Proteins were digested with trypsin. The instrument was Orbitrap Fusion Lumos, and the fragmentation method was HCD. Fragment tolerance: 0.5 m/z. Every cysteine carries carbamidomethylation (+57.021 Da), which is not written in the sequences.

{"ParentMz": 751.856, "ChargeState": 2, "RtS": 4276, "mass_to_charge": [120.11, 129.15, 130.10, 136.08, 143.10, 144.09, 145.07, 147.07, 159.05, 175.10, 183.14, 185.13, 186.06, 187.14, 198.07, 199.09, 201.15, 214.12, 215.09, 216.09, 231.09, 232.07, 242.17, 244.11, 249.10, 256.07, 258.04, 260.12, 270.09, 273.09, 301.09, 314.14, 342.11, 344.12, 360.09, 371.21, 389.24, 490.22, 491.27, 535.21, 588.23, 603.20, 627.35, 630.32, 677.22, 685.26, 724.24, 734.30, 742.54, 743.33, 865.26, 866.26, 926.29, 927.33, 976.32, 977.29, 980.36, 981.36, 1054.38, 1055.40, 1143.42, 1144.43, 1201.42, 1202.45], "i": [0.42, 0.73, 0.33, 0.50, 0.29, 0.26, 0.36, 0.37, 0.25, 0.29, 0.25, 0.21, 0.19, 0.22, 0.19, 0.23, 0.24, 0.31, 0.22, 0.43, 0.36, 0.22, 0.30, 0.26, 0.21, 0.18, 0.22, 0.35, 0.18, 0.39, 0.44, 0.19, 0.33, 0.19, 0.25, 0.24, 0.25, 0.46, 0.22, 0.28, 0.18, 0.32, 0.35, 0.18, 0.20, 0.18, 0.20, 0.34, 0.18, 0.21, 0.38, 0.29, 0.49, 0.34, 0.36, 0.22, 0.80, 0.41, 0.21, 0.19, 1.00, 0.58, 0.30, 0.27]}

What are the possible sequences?
SGSQYDDFLTELK (almost certain, 99%)

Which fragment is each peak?
y9 (1143.42) | y8 (980.36) | y9 iso1 (1144.43) | immonium Y (136.08) | y4 (490.22) | immonium F (120.11) | y8 iso1 (981.36) | y7 (865.26) | y1 (147.07) | b2 (145.07) | y2 (260.12) | b4-H2O (342.11) | y5 (603.20) | y2-H2O (242.17) | y3 (389.24) | b4 (360.09) | y3-H2O (371.21)

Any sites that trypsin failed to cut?
The peptide contains none.